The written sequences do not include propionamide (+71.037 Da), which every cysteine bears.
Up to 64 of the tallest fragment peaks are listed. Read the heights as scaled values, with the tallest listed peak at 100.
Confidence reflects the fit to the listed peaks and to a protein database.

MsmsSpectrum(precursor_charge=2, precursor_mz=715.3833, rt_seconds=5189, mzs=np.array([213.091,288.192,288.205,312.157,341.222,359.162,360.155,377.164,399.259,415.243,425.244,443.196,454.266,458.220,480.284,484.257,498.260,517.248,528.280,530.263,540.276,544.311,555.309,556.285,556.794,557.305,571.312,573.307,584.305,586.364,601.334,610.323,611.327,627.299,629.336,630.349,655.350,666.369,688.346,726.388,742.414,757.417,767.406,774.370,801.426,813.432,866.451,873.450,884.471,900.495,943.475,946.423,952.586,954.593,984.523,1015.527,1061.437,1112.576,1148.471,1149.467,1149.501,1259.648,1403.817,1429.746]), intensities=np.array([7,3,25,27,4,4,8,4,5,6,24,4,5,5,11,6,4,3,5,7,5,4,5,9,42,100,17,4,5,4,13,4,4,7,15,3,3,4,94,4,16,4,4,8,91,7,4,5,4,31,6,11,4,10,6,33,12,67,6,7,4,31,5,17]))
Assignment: LGFPDVIMPGDIR [0.99]
Modified residues: none; Monoisotopic mass: 1428.7435 Da; Precursor error: +6.0 ppm; Bond coverage: 8 of 12; Protein's organism: Homo sapiens; Neutral mass: 1428.752 Da
Peak assignments:
| m/z | ion |
|---|---|
| 288.21 | y2 |
| 312.16 | internal PDV |
| 360.16 | internal FPD |
| 530.26 | b5 |
| 540.28 | y5-NH3 |
| 556.29 | internal PDVIM |
| 556.79 | y10++ |
| 557.31 | y5 |
| 601.33 | a6 |
| 611.33 | b6-H2O |
| 629.34 | b6 |
| 688.35 | y6 |
| 742.41 | b7 |
| 801.43 | y7 |
| 873.45 | b8 |
| 900.50 | y8 |
| 1015.53 | y9 |
| 1112.58 | y10 |
| 1259.65 | y11 |
| 1429.75 | p |

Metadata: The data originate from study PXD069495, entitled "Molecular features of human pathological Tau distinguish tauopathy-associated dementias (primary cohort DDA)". Organism(s): Homo sapiens. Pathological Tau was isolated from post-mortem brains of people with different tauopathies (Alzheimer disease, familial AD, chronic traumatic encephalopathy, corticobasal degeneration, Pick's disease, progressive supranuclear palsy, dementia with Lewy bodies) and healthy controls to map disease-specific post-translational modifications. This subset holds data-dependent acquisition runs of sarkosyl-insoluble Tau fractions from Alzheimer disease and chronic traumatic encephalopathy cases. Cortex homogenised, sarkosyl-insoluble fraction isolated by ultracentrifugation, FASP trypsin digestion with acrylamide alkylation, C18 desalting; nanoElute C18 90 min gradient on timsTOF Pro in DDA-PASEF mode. Sample details: material: cerebral cortex; clinical group: chronic traumatic encephalopathy; extract: sarkosyl-insoluble fraction. enzyme=trypsin. Acquisition was done on timsTOF Pro.